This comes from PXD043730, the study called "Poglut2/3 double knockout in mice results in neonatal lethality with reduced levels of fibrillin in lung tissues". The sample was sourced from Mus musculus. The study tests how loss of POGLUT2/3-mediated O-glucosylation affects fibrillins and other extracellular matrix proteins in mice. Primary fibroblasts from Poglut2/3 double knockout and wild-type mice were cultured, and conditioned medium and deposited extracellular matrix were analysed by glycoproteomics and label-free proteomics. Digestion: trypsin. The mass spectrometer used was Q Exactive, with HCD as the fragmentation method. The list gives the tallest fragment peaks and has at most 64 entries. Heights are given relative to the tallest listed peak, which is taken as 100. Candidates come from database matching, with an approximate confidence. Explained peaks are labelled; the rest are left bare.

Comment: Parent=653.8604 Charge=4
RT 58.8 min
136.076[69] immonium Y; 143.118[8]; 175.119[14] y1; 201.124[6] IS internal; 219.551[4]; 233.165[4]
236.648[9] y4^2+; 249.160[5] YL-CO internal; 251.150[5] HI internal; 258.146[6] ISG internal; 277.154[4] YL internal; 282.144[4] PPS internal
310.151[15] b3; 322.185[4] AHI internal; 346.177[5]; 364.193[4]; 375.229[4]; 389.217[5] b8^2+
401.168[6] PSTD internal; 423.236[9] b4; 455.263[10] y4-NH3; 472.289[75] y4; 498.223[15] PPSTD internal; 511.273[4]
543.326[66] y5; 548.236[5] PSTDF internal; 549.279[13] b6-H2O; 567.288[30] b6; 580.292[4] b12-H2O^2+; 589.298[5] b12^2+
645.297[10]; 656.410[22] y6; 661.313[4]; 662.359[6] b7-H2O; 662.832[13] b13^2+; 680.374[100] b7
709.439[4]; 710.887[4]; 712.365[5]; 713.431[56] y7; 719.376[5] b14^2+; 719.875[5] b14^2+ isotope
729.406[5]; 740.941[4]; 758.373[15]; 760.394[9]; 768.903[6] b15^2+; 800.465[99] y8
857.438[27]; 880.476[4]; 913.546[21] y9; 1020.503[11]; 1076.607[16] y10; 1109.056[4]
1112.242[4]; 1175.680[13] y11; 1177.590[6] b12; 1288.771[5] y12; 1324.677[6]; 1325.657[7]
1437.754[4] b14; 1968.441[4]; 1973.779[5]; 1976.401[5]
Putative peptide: TAHISGLPPSTDFIVYLSGIAPSIR
Confidence in the match: 0.99
Formula: C120H190N30O35
Calculated mass: 2611.4010 Da
Share of listed intensity explained: 82%
Bonds covered: 16 of 24
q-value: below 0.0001
Source protein: Tenascin (Tnc, Q80YX1)
Residues: 1401-1425
Order not shown by the fragments: T1-H3, S5-G6, P9-D12, P22-I24